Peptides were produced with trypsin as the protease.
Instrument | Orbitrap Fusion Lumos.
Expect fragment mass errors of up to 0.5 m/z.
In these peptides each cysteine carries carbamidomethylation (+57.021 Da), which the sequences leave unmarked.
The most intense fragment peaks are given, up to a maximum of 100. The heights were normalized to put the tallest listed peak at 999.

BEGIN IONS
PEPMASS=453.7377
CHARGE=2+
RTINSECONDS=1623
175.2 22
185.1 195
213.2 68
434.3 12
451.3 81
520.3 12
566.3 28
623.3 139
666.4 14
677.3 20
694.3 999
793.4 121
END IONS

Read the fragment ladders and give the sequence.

The neutral mass of the precursor (m/z 453.7377, 2+) is 905.461 Da.

y series, C-terminal residue first, counted from water plus a proton (19.018):
y1 175.2: +156.2 = R
y3 451.3: +276.1 = a gap consistent with E + F, or E + M(+15.99), or L/I + Y
y4 566.3: +115.0 = D
y5 623.3: +57.0 = G
y6 694.3: +71.0 = A
y7 793.4: +99.1 = V
From the last y ion up to MH+: 113.1 = L/I

Combined: LVAGD{276.1}R. These steps give only the mass of each gap. Read L as L or I.

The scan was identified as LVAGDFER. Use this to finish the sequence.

Gap 276.1 -> FE (276.111)
Whole peptide: calculated 905.461 Da, measured 905.461.

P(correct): 0.99
Ions assigned: 694.3 y6, 185.1 a2, 623.3 y5, 793.4 y7, 451.3 y3, 213.2 b2, 566.3 y4, 175.2 y1, 677.3 y6-NH3, 434.3 y3-NH3